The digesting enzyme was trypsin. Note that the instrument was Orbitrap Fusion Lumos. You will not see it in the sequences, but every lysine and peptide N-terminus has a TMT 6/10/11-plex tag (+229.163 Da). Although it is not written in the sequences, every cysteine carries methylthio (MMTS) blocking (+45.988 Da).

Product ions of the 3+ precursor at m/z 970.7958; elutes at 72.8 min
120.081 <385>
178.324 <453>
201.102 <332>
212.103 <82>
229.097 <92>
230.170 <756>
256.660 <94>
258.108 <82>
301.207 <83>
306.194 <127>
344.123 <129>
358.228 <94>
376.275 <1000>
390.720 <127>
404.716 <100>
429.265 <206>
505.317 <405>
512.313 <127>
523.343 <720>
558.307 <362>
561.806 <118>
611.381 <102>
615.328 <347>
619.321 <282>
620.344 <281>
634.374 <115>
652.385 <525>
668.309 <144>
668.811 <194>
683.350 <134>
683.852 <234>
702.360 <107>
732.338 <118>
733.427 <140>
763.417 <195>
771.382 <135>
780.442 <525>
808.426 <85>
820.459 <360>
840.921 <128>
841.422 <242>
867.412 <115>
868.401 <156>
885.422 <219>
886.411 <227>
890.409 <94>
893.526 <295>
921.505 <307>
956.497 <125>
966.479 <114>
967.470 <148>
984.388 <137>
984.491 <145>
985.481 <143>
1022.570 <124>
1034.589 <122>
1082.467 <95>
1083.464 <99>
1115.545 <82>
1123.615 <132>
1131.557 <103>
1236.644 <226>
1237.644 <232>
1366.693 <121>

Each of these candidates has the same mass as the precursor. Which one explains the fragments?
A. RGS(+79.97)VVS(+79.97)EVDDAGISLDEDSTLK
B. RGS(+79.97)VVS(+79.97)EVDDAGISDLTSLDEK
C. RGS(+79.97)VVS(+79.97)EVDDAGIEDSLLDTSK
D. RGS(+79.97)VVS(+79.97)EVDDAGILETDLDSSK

Answer: B, RGS(+79.97)VVS(+79.97)EVDDAGISDLTSLDEK. The number of matched b and y ions is 5 for A, 10 for B, 4 for C and 4 for D.

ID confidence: very strong, 99%
Peak identities:
y1: 376.275
y2: 505.317
y3: 620.344
y4: 733.427
y5: 820.459
y6: 921.505
y7: 1034.589
y9: 1236.644
b5: 808.426
b5 2+: 404.716
b3-H3PO4: 512.313
b3-H3PO4 2+: 256.660
b4-H3PO4: 611.381
b4-H3PO4 2+: 306.194
b10-H3PO4 2+: 668.309
b12-H3PO4 2+: 732.338
cleaved tag: 230.170
b10-H3PO4 2+ iso1: 668.811
y9 iso1: 1237.644